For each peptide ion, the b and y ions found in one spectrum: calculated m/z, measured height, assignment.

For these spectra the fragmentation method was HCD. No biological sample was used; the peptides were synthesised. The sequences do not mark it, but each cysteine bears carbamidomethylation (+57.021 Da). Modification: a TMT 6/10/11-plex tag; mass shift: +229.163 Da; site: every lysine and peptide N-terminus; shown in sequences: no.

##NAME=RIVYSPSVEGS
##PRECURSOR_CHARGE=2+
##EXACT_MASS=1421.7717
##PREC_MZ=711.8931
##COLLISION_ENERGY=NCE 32
n  Peak m/z  relative abundance  Annotation
1  106.050  0.180  y1
2  386.271  0.210  b1
3  473.290  1.000  b6++
4  499.355  0.090  b2
5  598.424  0.420  b3
6  659.372  0.920  b10++
7  662.299  0.330  y7
8  761.487  0.770  b4
9  825.362  0.190  y8
10  945.572  0.780  b6

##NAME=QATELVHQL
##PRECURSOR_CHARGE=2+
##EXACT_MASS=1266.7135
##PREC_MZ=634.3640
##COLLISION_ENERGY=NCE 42
n  Peak m/z  relative abundance  Annotation
1  132.102  0.050  y1
2  260.160  0.050  y2
3  358.229  0.190  b1
4  397.219  0.100  y3
5  429.266  0.140  b2
6  504.787  0.020  b7++
7  530.314  0.140  b3
8  659.356  1.000  b4
9  772.440  0.770  b5
10  871.509  0.280  b6

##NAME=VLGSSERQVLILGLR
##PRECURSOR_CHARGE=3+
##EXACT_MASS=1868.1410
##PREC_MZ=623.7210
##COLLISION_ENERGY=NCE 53
n  Peak m/z  relative abundance  Annotation
1  175.119  1.000  y1
2  288.203  0.060  y2
3  329.239  0.600  b1
4  345.224  0.110  y3
5  442.323  0.240  b2
6  458.309  0.160  y4
7  479.780  0.210  b7++
8  499.344  0.270  b3
9  543.809  0.170  b8++
10  571.393  0.110  y5
11  586.376  0.180  b4
12  593.343  0.100  b9++
13  649.885  0.050  b10++
14  673.408  0.110  b5
15  684.477  0.130  y6
16  783.545  0.060  y7
17  802.451  0.100  b6
18  911.604  0.050  y8
19  958.552  0.030  b7

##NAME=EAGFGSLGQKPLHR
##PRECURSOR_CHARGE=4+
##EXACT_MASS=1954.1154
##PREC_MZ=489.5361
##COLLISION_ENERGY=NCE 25
n  Peak m/z  relative abundance  Annotation
1  175.119  0.030  y1
2  261.661  0.080  y4++
3  312.178  0.020  y2
4  355.556  0.040  y7+++
5  359.213  0.010  b1
6  393.250  0.070  y8+++
7  422.261  0.060  y9+++
8  425.262  0.010  y3
9  430.250  0.030  b2
10  440.290  0.100  y5++
11  441.268  0.090  y10+++
12  487.271  0.300  b3
13  490.291  0.170  y11+++
14  504.319  0.140  y6++
15  522.315  0.270  y4
16  532.830  1.000  y7++
17  589.372  0.240  y8++
18  632.888  0.160  y9++
19  634.340  0.130  b4
20  661.399  0.250  y10++
21  691.361  0.160  b5
22  717.411  0.050  b10++
23  778.393  0.280  b6
24  891.477  0.020  b7

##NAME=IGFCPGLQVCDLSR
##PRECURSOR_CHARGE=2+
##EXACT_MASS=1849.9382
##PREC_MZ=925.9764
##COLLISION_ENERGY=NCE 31
n  Peak m/z  relative abundance  Annotation
1  175.119  0.350  y1
2  262.151  0.080  y2
3  343.254  0.790  b1
4  375.235  1.000  y3
5  400.276  0.380  b2
6  490.262  0.110  y4
7  547.344  0.540  b3
8  572.793  0.050  y10++
9  650.293  0.120  y5
10  707.375  0.920  b4
11  749.361  0.100  y6
12  861.449  0.190  b6
13  877.420  0.100  y7
14  974.533  0.310  b7
15  990.504  0.080  y8
16  1047.525  0.130  y9
17  1102.592  0.310  b8
18  1144.578  0.970  y10
19  1201.660  0.250  b9
20  1304.609  0.380  y11
21  1361.691  0.060  b10
22  1451.677  0.150  y12
23  1476.718  0.580  b11
24  1508.698  0.640  y13
25  1589.802  0.040  b12
26  1676.834  0.130  b13

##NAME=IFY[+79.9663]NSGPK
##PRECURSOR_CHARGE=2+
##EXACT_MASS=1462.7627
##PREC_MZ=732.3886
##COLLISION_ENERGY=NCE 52
n  Peak m/z  relative abundance  Annotation
1  343.254  1.000  b1
2  376.276  0.260  y1
3  473.328  0.270  y2
4  490.323  0.350  b2
5  530.350  0.140  y3
6  617.382  0.080  y4
7  731.425  0.020  y5
8  733.352  0.040  b3
9  847.395  0.030  b4

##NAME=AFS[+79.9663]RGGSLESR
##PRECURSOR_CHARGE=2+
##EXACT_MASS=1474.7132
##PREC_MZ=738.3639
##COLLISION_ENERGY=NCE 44
n  Peak m/z  relative abundance  Annotation
1  175.119  0.590  y1
2  262.151  1.000  y2
3  301.207  0.460  b1
4  391.194  0.030  y3
5  448.276  0.130  b2
6  504.278  0.040  y4
7  591.310  0.020  y5
8  648.331  0.050  y6
9  705.353  0.150  y7

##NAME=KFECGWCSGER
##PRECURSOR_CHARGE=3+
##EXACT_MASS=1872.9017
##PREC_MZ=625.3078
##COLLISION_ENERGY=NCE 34
n  Peak m/z  relative abundance  Annotation
1  175.119  1.000  y1
2  294.218  0.290  b1++
3  304.162  0.040  y2
4  361.183  0.100  y3
5  367.752  0.170  b2++
6  432.273  0.710  b3++
7  448.215  0.170  y4
8  512.289  0.270  b4++
9  540.799  0.510  b5++
10  587.428  0.070  b1
11  608.246  0.280  y5
12  633.839  0.510  b6++
13  713.854  0.350  b7++
14  734.497  0.020  b2
15  757.370  0.210  b8++
16  785.881  0.250  b9++
17  794.325  0.100  y6
18  850.402  0.640  b10++
19  863.539  0.040  b3
20  1011.377  0.220  y8
21  1080.591  0.020  b5
22  1140.420  0.060  y9
23  1287.488  0.110  y10

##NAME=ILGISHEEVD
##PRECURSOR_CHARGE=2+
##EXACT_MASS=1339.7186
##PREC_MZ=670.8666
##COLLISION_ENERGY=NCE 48
n  Peak m/z  relative abundance  Annotation
1  134.045  0.030  y1
2  233.113  0.040  y2
3  343.254  0.600  b1
4  425.771  0.070  b6++
5  456.338  0.320  b2
6  490.292  0.050  b7++
7  513.360  1.000  b3
8  626.444  0.530  b4
9  713.476  0.600  b5